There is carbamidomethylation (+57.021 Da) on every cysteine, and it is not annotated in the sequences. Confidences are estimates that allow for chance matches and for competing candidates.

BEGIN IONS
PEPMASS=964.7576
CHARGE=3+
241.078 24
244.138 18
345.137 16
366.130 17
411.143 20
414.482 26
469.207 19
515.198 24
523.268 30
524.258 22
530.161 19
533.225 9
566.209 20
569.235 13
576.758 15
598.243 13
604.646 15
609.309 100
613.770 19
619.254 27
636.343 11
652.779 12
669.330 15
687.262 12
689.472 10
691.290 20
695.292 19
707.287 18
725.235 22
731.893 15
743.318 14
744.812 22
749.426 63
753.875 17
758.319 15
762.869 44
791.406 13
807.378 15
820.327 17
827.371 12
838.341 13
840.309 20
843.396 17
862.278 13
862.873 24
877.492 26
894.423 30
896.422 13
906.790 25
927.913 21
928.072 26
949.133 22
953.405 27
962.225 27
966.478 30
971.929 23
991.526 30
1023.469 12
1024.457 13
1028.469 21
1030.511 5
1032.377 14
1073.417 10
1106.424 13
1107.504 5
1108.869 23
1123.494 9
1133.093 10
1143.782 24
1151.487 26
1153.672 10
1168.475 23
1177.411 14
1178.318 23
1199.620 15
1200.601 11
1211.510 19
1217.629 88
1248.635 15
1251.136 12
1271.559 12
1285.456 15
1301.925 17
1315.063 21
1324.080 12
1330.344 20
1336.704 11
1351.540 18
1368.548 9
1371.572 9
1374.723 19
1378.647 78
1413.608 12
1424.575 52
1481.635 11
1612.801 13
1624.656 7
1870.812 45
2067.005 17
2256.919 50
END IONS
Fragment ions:
m/z 244.138: y2-H2O
m/z 345.137: b3
m/z 469.207: int PENQ
m/z 523.268: y4
m/z 533.225: b5
m/z 609.309: y10^2
m/z 636.343: y5
m/z 691.290: b7
m/z 749.426: y6
m/z 753.875: y12-H2O^2
m/z 762.869: y12^2
m/z 820.327: b8-H2O
m/z 838.341: b8
m/z 862.873: y14-NH3^2
m/z 877.492: y7
m/z 991.526: y8
m/z 1123.494: a11
m/z 1151.487: b11
m/z 1199.620: y10-H2O
m/z 1200.601: y10-NH3
m/z 1217.629: y10
m/z 1351.540: b13-NH3
m/z 1368.548: b13
m/z 1870.812: y15
m/z 2256.919: b20
Suggested sequence: TQDSTTGM(ox)LAEGCFCPENQLLFNSR
Conf.: 99%
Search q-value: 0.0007

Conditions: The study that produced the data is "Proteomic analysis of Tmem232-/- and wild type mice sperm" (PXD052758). The sample originates from Mus musculus. Experimental condition: material: sperm from caudal epididymis; time: 8 weeks old; multiplexed genotypes: Tmem232 knockout and wild type. Digestion was done with trypsin. The mass spectrometer was timsTOF Pro. Peaks come from MaxQuant's processed lists, in which most multiply charged fragments are given as 1+.